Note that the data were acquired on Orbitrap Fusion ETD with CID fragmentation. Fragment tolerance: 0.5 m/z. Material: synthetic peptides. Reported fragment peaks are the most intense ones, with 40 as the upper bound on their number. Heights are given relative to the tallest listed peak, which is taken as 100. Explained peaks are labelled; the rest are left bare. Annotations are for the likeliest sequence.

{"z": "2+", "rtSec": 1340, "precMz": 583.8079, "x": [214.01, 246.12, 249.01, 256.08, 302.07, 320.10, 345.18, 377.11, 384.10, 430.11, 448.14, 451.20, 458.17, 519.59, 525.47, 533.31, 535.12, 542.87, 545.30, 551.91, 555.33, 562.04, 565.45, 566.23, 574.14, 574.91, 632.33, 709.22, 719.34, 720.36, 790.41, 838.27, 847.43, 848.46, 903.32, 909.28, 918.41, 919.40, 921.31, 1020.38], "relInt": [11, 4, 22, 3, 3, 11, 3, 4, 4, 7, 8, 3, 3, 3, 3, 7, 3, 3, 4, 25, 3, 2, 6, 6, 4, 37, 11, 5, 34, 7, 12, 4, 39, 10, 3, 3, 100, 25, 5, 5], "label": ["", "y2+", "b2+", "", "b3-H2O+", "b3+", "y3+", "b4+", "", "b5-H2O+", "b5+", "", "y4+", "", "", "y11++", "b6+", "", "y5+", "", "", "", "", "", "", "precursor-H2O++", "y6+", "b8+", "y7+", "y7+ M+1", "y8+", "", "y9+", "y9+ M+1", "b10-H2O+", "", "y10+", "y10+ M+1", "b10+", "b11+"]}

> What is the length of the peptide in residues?
Peptide length = 12 residues.

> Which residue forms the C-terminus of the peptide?
K (lysine).

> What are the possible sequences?
TM(ox)AGASSSLVVK
Assignment confidence: 99%
Not ruled out: -